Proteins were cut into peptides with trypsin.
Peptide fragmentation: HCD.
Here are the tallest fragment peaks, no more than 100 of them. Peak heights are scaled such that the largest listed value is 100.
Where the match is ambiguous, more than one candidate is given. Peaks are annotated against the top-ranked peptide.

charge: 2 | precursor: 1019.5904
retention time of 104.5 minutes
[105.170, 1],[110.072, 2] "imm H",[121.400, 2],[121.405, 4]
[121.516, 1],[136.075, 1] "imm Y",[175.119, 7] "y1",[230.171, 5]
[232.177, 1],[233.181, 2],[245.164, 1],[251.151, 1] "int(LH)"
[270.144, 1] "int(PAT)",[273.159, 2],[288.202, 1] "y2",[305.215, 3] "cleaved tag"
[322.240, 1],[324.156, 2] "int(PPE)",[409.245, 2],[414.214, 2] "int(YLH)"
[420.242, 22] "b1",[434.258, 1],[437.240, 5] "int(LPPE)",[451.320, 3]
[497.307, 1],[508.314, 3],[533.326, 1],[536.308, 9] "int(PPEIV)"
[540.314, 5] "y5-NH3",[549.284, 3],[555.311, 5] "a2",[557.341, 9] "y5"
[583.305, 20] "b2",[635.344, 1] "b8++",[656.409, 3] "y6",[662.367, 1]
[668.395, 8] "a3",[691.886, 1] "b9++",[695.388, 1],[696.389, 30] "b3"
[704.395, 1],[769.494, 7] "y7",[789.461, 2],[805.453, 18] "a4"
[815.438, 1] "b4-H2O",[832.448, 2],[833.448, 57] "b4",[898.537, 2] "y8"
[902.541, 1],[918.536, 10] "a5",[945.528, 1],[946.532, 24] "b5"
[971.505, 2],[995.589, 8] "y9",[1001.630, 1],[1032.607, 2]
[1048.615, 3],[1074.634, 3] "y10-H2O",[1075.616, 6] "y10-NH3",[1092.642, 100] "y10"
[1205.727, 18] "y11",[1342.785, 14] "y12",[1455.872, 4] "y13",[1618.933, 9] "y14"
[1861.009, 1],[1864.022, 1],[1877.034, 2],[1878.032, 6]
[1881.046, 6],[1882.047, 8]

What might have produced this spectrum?
- [+304.2071]-DYLHLPPEIVPATLR: very strong, 99%

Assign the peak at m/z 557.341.
Peak at m/z 557.341, assigned y5: the last 5 residues (PATLR), charge 1+.

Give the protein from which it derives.
Small ribosomal subunit protein eS10 (RPS10, P46783, Homo sapiens), residues 81 to 95.

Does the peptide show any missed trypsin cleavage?
No site was missed.